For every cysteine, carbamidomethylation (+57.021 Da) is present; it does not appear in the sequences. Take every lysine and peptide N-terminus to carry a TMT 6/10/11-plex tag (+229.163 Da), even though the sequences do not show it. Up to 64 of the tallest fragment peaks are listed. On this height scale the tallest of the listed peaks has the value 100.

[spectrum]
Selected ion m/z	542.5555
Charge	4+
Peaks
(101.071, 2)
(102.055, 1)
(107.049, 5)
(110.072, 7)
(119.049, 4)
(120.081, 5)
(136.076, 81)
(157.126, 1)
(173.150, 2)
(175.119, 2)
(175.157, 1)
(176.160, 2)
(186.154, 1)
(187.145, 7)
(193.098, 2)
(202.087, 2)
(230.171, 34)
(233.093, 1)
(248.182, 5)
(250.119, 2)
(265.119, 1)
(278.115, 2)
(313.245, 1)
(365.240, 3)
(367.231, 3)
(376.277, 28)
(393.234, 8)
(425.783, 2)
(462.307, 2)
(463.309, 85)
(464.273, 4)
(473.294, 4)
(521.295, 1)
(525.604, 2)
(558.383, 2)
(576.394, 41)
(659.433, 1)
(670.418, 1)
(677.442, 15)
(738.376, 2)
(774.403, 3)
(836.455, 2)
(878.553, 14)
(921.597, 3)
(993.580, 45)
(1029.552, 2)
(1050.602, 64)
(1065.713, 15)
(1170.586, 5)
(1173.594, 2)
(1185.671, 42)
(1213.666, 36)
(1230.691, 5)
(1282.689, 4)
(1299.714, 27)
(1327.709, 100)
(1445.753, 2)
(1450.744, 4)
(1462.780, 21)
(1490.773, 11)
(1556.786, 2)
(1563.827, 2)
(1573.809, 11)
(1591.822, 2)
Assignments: y1 +K (376.277), y2 +S (463.309), y3 +L (576.394), y4 +T (677.442), b1 +Y (393.234), b2 +A (464.273), b3 +G (521.295), b4 +K (878.553), b5 +D (993.580), b6 +G (1050.602), b7 +Y (1213.666), b8 +N (1327.709), b9 +Y (1490.773), b10 +T (1591.822), y3-H2O (558.383), y4-H2O (659.433), b10-H2O (1573.809), a1 (365.240), a7 (1185.671), a8 (1299.714), a9 (1462.780), a10 (1563.827), int(YN-CO) (250.119), int(YT) (265.119), int(YN) (278.115), int(KD) (473.294), imm Y (136.076), intact tag (230.171)
Top hit: YAGKDGYNYTLSK
How sure: 0.99
Other contenders: none in contention
PTMs: only the fixed ones; Elemental formula: C91[13C]12H158N19[15N]3O28; Monoisotopic mass: 2166.1930 Da; Share of listed intensity explained: 86%; Bond coverage: 12 of 12; From protein: Protein S100-A11 (S100A11, P31949); Residues: 24-36; Protein's organism: Homo sapiens; Measured neutral mass: 2166.193 Da; Order taken from the database: none

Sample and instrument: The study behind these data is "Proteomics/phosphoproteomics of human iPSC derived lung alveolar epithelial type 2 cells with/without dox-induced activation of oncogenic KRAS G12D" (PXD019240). The sample material stems from Homo sapiens. Recorded for this sample: strain: iPSC line with NKX2-1 GFP and SFTPC tdTomato reporters; material: iPSC-derived alveolar epithelial type 2 cells; genotype: doxycycline-inducible KRAS G12D in AAVS1; extract: whole proteome; tmt mix: doxycycline vs vehicle. Protein digestion was performed with trypsin. The instrument was Q Exactive HF-X. Fragment m/z values are singly charged equivalents where a charge could be assigned, and as recorded otherwise.